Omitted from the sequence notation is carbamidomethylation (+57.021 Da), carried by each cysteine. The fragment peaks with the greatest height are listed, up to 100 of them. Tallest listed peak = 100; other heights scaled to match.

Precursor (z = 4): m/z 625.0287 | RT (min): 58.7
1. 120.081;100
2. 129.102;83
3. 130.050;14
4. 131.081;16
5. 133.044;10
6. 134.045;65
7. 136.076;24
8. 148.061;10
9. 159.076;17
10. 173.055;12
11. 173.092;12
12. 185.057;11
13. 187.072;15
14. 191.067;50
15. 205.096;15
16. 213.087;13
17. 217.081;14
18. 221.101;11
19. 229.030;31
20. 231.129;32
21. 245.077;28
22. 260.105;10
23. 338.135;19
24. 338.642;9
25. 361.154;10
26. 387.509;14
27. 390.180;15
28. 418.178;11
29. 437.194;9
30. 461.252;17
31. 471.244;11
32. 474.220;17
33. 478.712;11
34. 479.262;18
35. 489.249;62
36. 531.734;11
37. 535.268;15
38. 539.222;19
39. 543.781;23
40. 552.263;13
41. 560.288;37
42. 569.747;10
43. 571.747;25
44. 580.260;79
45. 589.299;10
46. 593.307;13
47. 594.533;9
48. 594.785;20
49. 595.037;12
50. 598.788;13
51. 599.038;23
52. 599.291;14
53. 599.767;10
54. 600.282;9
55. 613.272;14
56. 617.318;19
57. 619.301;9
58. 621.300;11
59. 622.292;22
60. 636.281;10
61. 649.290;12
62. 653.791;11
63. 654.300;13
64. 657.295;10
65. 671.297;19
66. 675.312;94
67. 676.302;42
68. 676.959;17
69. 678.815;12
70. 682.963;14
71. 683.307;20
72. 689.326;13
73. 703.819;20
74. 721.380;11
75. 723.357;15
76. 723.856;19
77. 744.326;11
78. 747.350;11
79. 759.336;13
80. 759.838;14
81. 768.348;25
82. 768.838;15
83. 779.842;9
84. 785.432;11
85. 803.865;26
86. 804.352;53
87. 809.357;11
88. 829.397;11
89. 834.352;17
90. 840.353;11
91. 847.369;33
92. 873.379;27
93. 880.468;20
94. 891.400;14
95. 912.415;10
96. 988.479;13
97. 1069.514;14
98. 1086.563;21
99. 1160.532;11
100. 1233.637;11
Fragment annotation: 134.045 = y1; 191.067 = y2; 338.135 = y3; 552.263 = y5; 689.326 = y6; 703.819 = y12^2; 768.348 = y13^2; 803.865 = y14^2; 847.369 = y15^2; 390.180 = b3; 489.249 = b4; 560.288 = b5; 675.312 = b6; 804.352 = b7; 891.400 = b8; 649.290 = b17^3; 682.963 = b18^3; 173.055 = y2-18; 759.336 = y13-18^2; 759.838 = y13-17^2; 471.244 = b4-18; 657.295 = b6-18; 873.379 = b8-18; 437.194 = b8-18^2; 461.252 = a4; 361.154 = int. TCV; 120.081 = immonium F; 133.044 = immonium C(cam)
Candidate peptides:
1. KTCVADESAENCDKSLHTLFGD, very high
PTMs: only the fixed ones; Molecular formula: C102H161N29O40S2; Monoisotopic mass: 2496.0897 Da; Precursor error: -1.6 ppm; Explained intensity: 40%; Cleavages seen: 14 of 21; Protein match: Albumin (ALB, P02768); Measured neutral mass: 2496.086 Da

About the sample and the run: Taxon: Homo sapiens. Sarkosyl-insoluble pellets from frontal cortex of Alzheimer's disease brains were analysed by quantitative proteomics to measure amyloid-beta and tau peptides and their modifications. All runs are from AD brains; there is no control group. The protein sample was treated with Lys-N for digestion. Instrument: Orbitrap Eclipse (fragmentation by HCD).